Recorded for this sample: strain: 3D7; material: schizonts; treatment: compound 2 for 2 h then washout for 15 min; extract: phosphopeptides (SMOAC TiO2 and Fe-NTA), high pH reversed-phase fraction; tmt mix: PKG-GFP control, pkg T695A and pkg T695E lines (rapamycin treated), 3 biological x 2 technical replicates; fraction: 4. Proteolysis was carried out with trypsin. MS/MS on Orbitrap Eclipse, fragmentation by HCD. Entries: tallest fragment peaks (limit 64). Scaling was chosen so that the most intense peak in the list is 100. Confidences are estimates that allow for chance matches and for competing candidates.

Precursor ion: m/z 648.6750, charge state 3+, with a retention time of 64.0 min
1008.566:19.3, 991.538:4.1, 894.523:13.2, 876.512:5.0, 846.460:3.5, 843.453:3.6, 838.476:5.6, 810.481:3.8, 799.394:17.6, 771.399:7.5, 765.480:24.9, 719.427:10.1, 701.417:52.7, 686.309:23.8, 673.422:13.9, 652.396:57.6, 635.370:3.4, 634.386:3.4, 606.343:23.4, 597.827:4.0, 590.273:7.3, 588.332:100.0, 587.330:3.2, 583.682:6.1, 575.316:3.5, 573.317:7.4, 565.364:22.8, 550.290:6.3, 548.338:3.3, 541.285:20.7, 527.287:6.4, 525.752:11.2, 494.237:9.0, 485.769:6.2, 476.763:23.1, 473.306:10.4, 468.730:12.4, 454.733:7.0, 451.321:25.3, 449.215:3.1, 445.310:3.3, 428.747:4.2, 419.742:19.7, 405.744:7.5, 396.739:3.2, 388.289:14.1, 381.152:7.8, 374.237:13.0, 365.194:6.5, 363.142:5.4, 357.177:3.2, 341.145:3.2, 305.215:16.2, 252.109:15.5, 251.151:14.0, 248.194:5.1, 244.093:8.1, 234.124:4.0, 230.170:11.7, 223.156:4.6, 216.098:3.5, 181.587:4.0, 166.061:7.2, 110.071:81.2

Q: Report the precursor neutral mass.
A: It comes to 1943.003 Da, via (m/z − 1.00728) × 3.

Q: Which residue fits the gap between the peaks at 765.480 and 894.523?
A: They sit 129.043 apart, and that matches glutamate (E) (residue mass 129.043).

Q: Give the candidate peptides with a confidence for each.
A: {"[+304.2071]-S[+79.9663]VDIHNELSNK[+304.2071]": "99%"}

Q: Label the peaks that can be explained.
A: 110.071 -> immonium H, 216.098 -> internal-NE-CO, 223.156 -> internal-IH-CO, 244.093 -> internal-NE, 251.151 -> internal-IH, 252.109 -> internal-HN, 305.215 -> tag ion, 357.177 -> internal-NEL, 363.142 -> internal-HNE-H2O, 365.194 -> internal-IHN, 374.237 -> y4-H2O++, 381.152 -> internal-HNE, 419.742 -> b5-H3PO4++, 451.321 -> y1+, 468.730 -> b5++, 473.306 -> b2-H3PO4+, 476.763 -> b6-H3PO4++, 494.237 -> internal-IHNE, 525.752 -> b6++, 541.285 -> b7-H3PO4++, 548.338 -> y2-NH3+, 565.364 -> y2+, 573.317 -> y7++, 588.332 -> b3-H3PO4+, 590.273 -> b7++, 597.827 -> b8-H3PO4++, 634.386 -> y3-H2O+, 635.370 -> y3-NH3+, 652.396 -> y3+, 686.309 -> b3+, 701.417 -> b4-H3PO4+, 765.480 -> y4+, 771.399 -> a4+, 799.394 -> b4+, 838.476 -> b5-H3PO4+, 876.512 -> y5-H2O+, 894.523 -> y5+, 991.538 -> y6-NH3+, 1008.566 -> y6+

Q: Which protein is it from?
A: DNA-(apurinic or apyrimidinic site) endonuclease (APE1, O97240), residues 250 to 260.

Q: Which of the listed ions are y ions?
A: y1, y2, y3, y4, y5, y6 and y7.